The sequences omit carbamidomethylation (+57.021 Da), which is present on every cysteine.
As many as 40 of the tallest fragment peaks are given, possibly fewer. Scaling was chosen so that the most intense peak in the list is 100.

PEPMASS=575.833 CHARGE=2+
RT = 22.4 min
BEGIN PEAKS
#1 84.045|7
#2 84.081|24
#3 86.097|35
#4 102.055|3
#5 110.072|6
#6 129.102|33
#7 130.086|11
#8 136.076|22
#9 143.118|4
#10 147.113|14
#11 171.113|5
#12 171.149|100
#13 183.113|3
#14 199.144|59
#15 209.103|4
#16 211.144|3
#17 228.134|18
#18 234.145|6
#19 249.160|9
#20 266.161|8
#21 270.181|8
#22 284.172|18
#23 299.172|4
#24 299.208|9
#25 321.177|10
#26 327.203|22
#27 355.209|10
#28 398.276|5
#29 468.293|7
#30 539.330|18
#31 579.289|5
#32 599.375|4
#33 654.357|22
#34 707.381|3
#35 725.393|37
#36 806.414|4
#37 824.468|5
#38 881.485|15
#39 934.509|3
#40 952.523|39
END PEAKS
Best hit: VVAGVAN(deam)ALAHK
Conf.: near certain, 99%
Mods: deamidation on N7
Calculated monoisotopic mass: 1149.6506 Da
Explained intensity: 86%
Bonds covered: 10 of 11
Neutral mass: 1149.651 Da
Residues the ladder does not order: none
Fragment assignments:
BEGIN PEAKS
#1 84.045|7 <?>
#2 84.081|24 <immonium K-NH3>
#3 86.097|35 <immonium L/I>
#4 102.055|3 <?>
#5 110.072|6 <immonium H>
#6 129.102|33 <y1-H2O>
#7 130.086|11 <y1-NH3>
#8 136.076|22 <?>
#9 143.118|4 <internal-VA-CO>
#10 147.113|14 <y1>
#11 171.113|5 <internal-VA>
#12 171.149|100 <a2>
#13 183.113|3 <?>
#14 199.144|59 <b2>
#15 209.103|4 <internal-AH>
#16 211.144|3 <?>
#17 228.134|18 <internal-VAG>
#18 234.145|6 <?>
#19 249.160|9 <?>
#20 266.161|8 <y2-H2O>
#21 270.181|8 <b3>
#22 284.172|18 <y2>
#23 299.172|4 <internal-AGVA>
#24 299.208|9 <a4>
#25 321.177|10 <?>
#26 327.203|22 <b4>
#27 355.209|10 <y3>
#28 398.276|5 <?>
#29 468.293|7 <y4>
#30 539.330|18 <y5>
#31 579.289|5 <?>
#32 599.375|4 <?>
#33 654.357|22 <y6>
#34 707.381|3 <?>
#35 725.393|37 <y7>
#36 806.414|4 <?>
#37 824.468|5 <y8>
#38 881.485|15 <y9>
#39 934.509|3 <?>
#40 952.523|39 <y10>
END PEAKS

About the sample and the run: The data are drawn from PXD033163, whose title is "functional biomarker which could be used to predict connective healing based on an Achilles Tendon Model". Source organism: Homo sapiens. Conditions of this sample: material: Achilles tendon biopsy; clinical group: acute Achilles tendon rupture; method: C18 nanoLC, Q Exactive HF, data-dependent HCD. Proteins were cut into peptides with trypsin. Fragment ions were generated by HCD.